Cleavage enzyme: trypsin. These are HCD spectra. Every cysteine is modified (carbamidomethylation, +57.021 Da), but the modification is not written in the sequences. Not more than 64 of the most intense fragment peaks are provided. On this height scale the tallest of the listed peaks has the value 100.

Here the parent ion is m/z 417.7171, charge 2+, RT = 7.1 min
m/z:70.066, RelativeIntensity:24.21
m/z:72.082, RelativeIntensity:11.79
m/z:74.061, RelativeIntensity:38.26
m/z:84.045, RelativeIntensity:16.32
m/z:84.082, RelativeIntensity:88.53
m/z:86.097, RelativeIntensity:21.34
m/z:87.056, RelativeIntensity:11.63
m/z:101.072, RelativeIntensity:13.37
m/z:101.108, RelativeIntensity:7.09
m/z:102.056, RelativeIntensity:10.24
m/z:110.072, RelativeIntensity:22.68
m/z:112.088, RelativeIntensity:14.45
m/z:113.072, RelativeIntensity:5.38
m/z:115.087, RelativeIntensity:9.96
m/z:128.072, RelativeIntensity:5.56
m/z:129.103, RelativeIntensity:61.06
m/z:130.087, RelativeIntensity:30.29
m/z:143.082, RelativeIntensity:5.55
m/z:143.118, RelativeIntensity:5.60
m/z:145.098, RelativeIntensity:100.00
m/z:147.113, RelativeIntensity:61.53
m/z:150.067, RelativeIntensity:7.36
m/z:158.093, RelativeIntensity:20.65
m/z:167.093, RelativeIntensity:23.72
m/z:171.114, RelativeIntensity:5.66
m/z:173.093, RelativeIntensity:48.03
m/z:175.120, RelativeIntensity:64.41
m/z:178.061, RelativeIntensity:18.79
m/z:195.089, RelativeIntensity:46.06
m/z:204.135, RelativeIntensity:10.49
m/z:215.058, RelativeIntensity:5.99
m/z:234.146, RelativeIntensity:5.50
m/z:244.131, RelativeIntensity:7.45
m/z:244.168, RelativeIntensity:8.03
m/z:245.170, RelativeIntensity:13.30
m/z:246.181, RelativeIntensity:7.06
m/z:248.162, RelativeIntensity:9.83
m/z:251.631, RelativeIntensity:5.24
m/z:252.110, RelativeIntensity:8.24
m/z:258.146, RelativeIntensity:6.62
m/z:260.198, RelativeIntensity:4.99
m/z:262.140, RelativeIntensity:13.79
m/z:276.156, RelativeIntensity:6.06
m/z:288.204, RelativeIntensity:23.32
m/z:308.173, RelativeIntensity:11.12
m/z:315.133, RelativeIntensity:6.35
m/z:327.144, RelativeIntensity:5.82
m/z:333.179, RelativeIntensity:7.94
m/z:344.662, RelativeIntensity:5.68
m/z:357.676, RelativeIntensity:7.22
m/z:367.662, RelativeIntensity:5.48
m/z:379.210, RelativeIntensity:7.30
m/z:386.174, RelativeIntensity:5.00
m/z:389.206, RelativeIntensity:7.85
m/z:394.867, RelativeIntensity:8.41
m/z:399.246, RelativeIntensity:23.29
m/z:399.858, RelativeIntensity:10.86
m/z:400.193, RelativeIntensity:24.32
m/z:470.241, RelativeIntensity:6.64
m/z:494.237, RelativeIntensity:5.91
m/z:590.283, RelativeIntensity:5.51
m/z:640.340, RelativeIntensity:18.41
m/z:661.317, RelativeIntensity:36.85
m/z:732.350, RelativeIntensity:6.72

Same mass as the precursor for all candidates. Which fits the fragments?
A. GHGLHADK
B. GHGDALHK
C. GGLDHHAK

A, which is GHGLHADK.

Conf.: 90%
Peaks accounted for:
* 84.08 = Imm-K-NH3
* 86.10 = Imm-L/I
* 101.11 = Imm-K
* 110.07 = Imm-H
* 129.10 = y1-H2O
* 130.09 = y1-NH3
* 147.11 = y1
* 167.09 = a2
* 195.09 = b2
* 244.13 = y2-H2O
* 251.63 = b5++
* 252.11 = b3
* 262.14 = y2
* 308.17 = internal HGL
* 333.18 = y3
* 344.66 = b7++
* 379.21 = internal GLHA
* 389.21 = y7++
* 470.24 = y4
* 640.34 = y6